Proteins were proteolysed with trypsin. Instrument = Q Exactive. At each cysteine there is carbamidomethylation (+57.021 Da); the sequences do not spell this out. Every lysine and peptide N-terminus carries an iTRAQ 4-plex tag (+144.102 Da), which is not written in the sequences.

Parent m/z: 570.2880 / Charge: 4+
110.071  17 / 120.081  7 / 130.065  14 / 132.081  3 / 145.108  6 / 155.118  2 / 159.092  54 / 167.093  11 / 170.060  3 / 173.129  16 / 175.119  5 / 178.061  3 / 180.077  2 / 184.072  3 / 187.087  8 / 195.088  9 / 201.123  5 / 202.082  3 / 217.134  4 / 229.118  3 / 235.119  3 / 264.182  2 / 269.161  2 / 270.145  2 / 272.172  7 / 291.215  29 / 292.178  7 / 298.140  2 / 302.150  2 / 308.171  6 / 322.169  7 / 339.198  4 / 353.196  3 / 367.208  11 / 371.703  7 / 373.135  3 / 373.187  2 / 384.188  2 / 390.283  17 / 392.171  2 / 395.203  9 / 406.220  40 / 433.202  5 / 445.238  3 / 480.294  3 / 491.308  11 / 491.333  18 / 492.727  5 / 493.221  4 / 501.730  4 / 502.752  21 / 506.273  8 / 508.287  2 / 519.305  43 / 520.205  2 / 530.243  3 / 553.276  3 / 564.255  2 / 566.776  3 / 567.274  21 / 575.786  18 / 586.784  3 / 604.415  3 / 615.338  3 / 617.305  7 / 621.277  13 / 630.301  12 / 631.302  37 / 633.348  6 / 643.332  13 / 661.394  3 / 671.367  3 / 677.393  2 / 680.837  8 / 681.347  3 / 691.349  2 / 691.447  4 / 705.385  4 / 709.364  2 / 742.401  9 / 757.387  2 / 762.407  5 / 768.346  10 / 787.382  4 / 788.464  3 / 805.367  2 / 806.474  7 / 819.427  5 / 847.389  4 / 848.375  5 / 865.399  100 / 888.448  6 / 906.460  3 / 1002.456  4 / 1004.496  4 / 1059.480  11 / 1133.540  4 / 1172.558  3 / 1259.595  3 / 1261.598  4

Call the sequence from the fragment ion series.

In neutral form, the 4+ precursor at m/z 570.2880 has a mass of 2277.123 Da.

y series, C-terminal end first, starting from the mass of water plus a proton (19.018):
y1 175.119: +156.101 = R
y3 392.171: +217.052 = tentatively C(+57.02) + G, order unknown
y4 493.221: +101.050 = T
y5 564.255: +71.034 = A
y6 621.277: +57.022 = G
y7 768.346: +147.069 = F
y8 865.399: +97.053 = P
y9 1002.456: +137.057 = H
y10 1059.480: +57.024 = G
y11 1172.558: +113.078 = L/I
y12 1259.595: +87.037 = S
The last y ion falls 1018.54 short of MH+, which corresponds to a stretch that the mass alone does not identify

b fragments, read from the N-terminus, starting with one proton (1.007):
b1 292.178: +291.171 = F with the terminal +144.10
b2 406.220: +114.042 = N
b3 519.305: +113.085 = L/I
b4 705.385: +186.080 = W
b5 762.407: +57.022 = G
b6 819.427: +57.020 = G
b7 906.460: +87.033 = S

From b 906.460, y 1259.595 and the neutral mass: 113.08 = L/I

These singly charged ions give only part of the sequence: FNLWGGSLSLGHPFGAT[gap 217.052]R. L = Leu or Ile.

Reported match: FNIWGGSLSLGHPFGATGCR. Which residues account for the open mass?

217.052 Da is GC(+57.02), whose residues add up to 217.052.
Its calculated mass is 2277.123 Da, and the precursor gives 2277.123.

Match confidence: 99%
Matched peaks:
y8	865.399
W immonium	159.092
b3	519.305
b2	406.220
H immonium	110.071
internal SL-CO	173.129
y6	621.277
y12^2	630.301
internal GH-CO	167.093
a3	491.308
y10	1059.480
y7	768.346
internal SLGH	395.203
internal GH	195.088
b1	292.178
F immonium	120.081
b7-H2O	888.448
cleaved tag	145.108
internal LGH	308.171
y8^2	433.202
b5	762.407
y1	175.119
b6	819.427
y8-NH3	848.375
internal SL	201.123
y9-H2O^2	492.727
b4	705.385
y8-H2O	847.389
y4	493.221
y9	1002.456
y16^2	787.382
y9^2	501.730
internal GGS	202.082
y10^2	530.243
y12	1259.595
y11^2	586.784
b7	906.460
internal GGS-H2O	184.072
internal HP	235.119
y11	1172.558
y3	392.171
a4	677.393
y5	564.255
internal PFG	302.150
internal PFGA	373.187
a1	264.182